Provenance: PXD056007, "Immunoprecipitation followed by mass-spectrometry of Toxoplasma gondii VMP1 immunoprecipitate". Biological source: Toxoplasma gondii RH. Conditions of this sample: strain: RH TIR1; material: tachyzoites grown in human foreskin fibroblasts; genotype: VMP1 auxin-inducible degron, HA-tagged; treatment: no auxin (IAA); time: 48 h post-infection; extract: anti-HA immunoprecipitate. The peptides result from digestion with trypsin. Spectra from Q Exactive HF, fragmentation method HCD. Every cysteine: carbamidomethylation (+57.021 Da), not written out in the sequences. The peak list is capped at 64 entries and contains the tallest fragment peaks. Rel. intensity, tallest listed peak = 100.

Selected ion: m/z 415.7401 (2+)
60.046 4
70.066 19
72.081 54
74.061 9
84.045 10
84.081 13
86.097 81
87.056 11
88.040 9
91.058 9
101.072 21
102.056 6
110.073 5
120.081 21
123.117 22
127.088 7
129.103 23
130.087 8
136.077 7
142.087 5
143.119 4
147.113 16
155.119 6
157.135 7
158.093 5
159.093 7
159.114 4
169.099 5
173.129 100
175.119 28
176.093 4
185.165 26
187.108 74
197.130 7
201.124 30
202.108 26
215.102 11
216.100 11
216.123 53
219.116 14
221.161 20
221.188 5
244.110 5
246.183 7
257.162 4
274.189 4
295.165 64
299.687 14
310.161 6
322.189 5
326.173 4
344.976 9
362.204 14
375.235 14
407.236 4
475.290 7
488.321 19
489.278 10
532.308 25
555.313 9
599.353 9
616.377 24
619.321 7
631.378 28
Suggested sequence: DVQLTVR
ID confidence: fairly confident
Monoisotopic mass: 829.4658 Da; Precursor error: -0.1 ppm; Share of listed intensity explained: 36%; Bond coverage: 5 of 6; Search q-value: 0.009; Species: Toxoplasma gondii; Residues whose order the peaks leave open: D1-V2
Peak assignments:
* 175.119 = y1
* 274.189 = y2
* 375.235 = y3
* 488.321 = y4
* 616.377 = y5
* 215.102 = b2
* 158.093 = y1-NH3
* 257.162 = y2-NH3
* 599.353 = y5-NH3
* 299.687 = y5-H2O 2+
* 88.040 = a1
* 187.108 = a2
* 72.081 = imm. V
* 74.061 = imm. T
* 84.045 = imm. Q-NH3
* 86.097 = imm. L/I
* 101.072 = imm. Q